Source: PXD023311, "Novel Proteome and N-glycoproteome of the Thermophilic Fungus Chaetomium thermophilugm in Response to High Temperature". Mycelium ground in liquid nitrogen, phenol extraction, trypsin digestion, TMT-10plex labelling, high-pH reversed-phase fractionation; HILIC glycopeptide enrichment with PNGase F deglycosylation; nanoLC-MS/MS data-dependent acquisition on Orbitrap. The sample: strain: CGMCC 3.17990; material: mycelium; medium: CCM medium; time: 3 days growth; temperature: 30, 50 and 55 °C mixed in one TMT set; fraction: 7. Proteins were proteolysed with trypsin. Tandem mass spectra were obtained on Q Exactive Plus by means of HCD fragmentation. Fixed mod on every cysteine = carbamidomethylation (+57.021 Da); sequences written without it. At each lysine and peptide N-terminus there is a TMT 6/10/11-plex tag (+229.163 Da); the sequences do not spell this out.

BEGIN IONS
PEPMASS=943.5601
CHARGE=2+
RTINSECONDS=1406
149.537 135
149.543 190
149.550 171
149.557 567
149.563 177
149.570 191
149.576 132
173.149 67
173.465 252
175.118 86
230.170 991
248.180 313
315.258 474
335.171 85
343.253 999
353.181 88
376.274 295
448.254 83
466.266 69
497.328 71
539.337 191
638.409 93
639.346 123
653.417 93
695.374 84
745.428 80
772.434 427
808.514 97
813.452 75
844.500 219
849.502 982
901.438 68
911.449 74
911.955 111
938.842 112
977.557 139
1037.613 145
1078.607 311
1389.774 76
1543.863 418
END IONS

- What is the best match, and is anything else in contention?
  LPGPTITQPNVYK, high

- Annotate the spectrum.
  y1+ (376.27); y2+ (539.34); y3+ (638.41); y5+ (849.50); y6+ (977.56); y7+ (1078.61); y12+ (1543.86); y12++ (772.43); b1+ (343.25); b3+ (497.33); b6+ (808.51); b8+ (1037.61); a1+ (315.26); int(PGPT) (353.18); int(PGPTI) (466.27); intact tag (230.17)